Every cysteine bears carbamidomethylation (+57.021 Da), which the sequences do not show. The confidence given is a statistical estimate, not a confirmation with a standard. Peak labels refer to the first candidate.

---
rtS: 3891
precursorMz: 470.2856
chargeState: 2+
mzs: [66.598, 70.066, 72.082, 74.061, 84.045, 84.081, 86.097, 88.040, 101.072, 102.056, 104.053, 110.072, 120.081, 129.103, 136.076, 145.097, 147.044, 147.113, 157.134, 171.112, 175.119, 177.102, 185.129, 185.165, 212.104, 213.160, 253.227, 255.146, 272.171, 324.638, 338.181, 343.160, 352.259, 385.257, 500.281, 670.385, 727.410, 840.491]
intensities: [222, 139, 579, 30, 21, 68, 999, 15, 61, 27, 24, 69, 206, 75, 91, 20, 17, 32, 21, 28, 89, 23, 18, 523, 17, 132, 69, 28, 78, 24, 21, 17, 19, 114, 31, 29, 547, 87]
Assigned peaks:
175.119 → y1
272.171 → y2
385.257 → y3
500.281 → y4
670.385 → y6
727.410 → y7
840.491 → y8
213.160 → b2
255.146 → y2-NH3
185.165 → a2
171.112 → int(LG)
343.160 → int(GGLD)
70.066 → immonium P
72.082 → immonium V
86.097 → immonium L/I
88.040 → immonium D
Possible peptides:
1. VLGGLDLPR - 99%
Modified residues: none
Formula: C42H74N12O12
Precursor error: +1.8 ppm
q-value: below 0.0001
From protein: Bifunctional NAD(P)H-hydrate repair enzyme (nnrD, A1BAI0)
Observed mass: 938.557 Da

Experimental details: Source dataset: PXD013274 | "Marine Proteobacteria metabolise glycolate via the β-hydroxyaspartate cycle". This one is from Paracoccus denitrificans PD1222. Sample details: strain: PD1222; material: cells; time: mid-exponential phase; extract: SDS lysate, tryptic peptides (SP3). Digestion protease: trypsin. Spectra from Q Exactive.